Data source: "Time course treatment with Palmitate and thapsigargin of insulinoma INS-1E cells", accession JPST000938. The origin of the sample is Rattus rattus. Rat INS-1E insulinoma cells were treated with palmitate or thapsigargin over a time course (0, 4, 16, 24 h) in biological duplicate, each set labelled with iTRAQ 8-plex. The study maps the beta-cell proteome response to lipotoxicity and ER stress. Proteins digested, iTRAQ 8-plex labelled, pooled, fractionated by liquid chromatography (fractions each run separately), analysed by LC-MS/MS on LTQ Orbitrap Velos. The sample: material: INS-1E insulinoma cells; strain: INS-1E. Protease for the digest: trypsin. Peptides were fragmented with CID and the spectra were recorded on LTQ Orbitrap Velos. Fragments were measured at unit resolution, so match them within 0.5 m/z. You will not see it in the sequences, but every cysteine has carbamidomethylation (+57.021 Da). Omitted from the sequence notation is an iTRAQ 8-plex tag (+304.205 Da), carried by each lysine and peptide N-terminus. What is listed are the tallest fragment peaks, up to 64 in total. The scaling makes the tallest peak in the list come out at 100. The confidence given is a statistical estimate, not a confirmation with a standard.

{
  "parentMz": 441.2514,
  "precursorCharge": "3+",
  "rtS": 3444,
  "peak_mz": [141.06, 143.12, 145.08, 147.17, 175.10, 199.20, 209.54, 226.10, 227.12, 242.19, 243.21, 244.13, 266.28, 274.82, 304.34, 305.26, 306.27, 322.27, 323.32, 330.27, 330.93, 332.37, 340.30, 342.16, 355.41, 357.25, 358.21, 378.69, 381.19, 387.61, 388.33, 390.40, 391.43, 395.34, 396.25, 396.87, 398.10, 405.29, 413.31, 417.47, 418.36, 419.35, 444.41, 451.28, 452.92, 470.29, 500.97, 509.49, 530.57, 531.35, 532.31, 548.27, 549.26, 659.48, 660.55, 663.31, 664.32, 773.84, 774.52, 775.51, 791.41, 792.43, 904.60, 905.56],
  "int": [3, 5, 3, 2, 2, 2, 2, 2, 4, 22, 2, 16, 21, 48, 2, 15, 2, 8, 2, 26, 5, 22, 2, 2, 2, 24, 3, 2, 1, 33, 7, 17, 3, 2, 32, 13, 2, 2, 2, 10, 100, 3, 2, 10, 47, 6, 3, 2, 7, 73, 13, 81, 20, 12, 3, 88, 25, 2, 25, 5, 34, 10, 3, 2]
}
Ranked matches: {"IIQDPEFR": 0.99}
Modifications: only the fixed ones
Calculated monoisotopic mass: 1320.7345 Da
Mass error: -1.6 ppm
From protein: Glycogen debranching enzyme (Agl, A6HVA9)
Residues the ladder does not order: F7-R8
Matched peaks: {"y3^2": 226.10, "y4^2": 274.82, "y2-NH3": 305.26, "y2": 322.27, "b3^2": 330.27, "y5^2": 332.37, "b4^2": 387.61, "a1": 390.40, "y6^2": 396.25, "b1": 418.36, "b1 isotope": 419.35, "y3": 451.28, "y7^2": 452.92, "b6^2": 500.97, "b2": 531.35, "b2 isotope": 532.31, "y4": 548.27, "y4 isotope": 549.26, "b3": 659.48, "b3 isotope": 660.55, "y5": 663.31, "y5 isotope": 664.32, "b4": 774.52, "b4 isotope": 775.51, "y6": 791.41, "y6 isotope": 792.43, "y7": 904.60, "y7 isotope": 905.56}